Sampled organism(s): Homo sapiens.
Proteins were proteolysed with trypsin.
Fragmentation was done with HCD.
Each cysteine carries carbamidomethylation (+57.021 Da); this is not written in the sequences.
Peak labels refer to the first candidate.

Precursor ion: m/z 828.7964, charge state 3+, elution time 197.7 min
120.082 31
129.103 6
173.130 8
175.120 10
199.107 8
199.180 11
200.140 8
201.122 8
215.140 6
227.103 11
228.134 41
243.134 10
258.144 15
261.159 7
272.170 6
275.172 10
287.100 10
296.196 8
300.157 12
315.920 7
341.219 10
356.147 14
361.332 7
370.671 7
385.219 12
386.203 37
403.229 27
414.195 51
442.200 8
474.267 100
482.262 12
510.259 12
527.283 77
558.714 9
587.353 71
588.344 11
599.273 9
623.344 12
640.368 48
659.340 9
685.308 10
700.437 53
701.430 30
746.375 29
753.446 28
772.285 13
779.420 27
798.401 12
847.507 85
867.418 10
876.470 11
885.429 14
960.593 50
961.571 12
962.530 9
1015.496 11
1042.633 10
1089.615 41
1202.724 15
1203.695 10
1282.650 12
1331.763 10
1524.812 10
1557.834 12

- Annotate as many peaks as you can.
  275.172 is y2 | 403.229 is y3 | 474.267 is y4 | 587.353 is y5 | 700.437 is y6 | 847.507 is y7 | 960.593 is y8 | 1089.615 is y9 | 1202.724 is y10 | 1331.763 is y11 | 1557.834 is y13 | 779.420 is y13^2+ | 300.157 is b3 | 414.195 is b4 | 527.283 is b5 | 640.368 is b6 | 753.446 is b7 | 1282.650 is b12 | 129.103 is y1-H2O | 258.144 is y2-NH3 | 385.219 is y3-H2O | 386.203 is y3-NH3 | 510.259 is b5-NH3 | 623.344 is b6-NH3 | 173.130 is int LS-CO | 199.107 is int PE-CO | 200.140 is int LN-CO | 201.122 is int LS | 215.140 is int Q(deam)L-CO | 227.103 is int PE | 228.134 is int LN | 243.134 is int Q(deam)L | 261.159 is int LF | 341.219 is int LNI | 356.147 is int PEQ(deam) | 120.082 is imm. F

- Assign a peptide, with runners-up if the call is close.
  ADLNIILSSPEQ(deam)LELFLLAQQK
Confidence in the match: near certain, 98%

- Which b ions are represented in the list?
  b3, b4, b5, b6, b7 and b12.

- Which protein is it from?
  Myb-binding protein 1A (MYBBP1A, Q9BQG0), residues 203 to 224.

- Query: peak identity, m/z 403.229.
  m/z: 403.229 | Ion: y3 | Description: the last 3 residues (QQK), charge 1+